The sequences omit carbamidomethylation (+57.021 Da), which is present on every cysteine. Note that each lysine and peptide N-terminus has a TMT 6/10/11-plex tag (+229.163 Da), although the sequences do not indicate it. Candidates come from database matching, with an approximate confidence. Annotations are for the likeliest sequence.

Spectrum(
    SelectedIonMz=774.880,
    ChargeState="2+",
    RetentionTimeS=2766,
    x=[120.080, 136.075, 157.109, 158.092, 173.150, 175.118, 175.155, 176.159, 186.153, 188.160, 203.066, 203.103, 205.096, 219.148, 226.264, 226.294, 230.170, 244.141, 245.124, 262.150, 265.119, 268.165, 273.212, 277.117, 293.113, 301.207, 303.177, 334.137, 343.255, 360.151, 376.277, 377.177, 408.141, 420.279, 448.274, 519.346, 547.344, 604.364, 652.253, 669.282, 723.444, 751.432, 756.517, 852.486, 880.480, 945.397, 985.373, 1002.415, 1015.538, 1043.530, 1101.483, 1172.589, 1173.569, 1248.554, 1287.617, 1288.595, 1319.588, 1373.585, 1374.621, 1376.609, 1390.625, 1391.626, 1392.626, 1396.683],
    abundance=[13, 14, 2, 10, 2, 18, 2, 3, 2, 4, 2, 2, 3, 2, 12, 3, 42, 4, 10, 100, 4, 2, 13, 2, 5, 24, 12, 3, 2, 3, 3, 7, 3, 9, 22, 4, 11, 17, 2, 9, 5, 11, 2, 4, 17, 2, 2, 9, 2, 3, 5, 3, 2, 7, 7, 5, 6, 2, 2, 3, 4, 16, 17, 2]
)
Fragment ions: y1 +R 175.118 | y2 +S 262.150 | y3 +D 377.177 | y5 +YE 669.282 | y7 +FE 945.397 | y8 +G 1002.415 | y9 +V 1101.483 | y10 +F 1248.554 | b1 +A 301.207 | b2 +F 448.274 | b3 +V 547.344 | b4 +G 604.364 | b5 +F 751.432 | b6 +E 880.480 | b7 +Y 1043.530 | b8 +E 1172.589 | b9 +D 1287.617 | y1-H2O 157.109 | y1-NH3 158.092 | y2-H2O 244.141 | y2-NH3 245.124 | y3-NH3 360.151 | y5-NH3 652.253 | a1 273.212 | a2 420.279 | a3 519.346 | a6 852.486 | a7 1015.538 | int DS 203.066 | int GF 205.096 | int EY-CO 265.119 | int FE 277.117 | int EY 293.113 | int GFE 334.137 | int YED 408.141 | immonium F 120.080 | immonium Y 136.075 | tag ion 230.170
Best hit: AFVGFEYEDSR 0.99
Mods: only the fixed ones
Calculated monoisotopic mass: 1547.7459 Da
Intensity explained: 78%
Backbone bonds with an ion: 10 of 10
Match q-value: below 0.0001
Order not fixed by the main ion series: none

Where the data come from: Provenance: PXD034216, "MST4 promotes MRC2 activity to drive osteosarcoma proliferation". The analysed material came from Homo sapiens. Digestion enzyme: trypsin. Fragmentation was carried out by HCD, with Orbitrap Fusion as the instrument.